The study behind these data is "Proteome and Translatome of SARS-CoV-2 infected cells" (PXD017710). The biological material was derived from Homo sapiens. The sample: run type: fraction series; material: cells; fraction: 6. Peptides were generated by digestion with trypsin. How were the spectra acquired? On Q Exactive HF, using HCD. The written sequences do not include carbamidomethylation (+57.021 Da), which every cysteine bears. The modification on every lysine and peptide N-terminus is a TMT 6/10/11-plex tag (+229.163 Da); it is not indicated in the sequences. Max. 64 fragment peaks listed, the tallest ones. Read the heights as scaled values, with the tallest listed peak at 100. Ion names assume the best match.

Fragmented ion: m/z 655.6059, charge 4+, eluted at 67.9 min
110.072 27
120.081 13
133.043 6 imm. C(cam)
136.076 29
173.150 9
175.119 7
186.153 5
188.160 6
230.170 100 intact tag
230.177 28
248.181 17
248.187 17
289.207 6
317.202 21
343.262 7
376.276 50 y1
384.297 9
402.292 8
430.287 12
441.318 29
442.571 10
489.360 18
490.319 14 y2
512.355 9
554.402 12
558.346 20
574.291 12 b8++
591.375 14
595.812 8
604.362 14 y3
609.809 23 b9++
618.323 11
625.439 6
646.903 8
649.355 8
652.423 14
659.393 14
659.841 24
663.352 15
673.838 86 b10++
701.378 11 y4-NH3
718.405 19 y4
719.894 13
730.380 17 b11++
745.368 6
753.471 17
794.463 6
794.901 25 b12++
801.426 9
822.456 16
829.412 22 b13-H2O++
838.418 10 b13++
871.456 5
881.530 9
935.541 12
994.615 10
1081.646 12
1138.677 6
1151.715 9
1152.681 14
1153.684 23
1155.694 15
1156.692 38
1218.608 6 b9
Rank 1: TCRPSTQSAQIESLLNNNK (confidence 99%)
Modifications: only the fixed ones; Monoisotopic mass: 2618.3852 Da; Matched intensity: 39%; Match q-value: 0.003; From protein: Alpha-1,6-mannosyl-glycoprotein 2-beta-N-acetylglucosaminyltransferase (MGAT2, Q10469); Taxon: Homo sapiens; Precursor neutral mass: 2618.394 Da
Another precursor seems to contribute: SLQTYLK (2+), giving b2 430.287, y2 489.360, b3 558.346, y3 652.423, b4 659.393, y4 753.471, b5 822.456, y5 881.530, b6 935.541, y6 994.615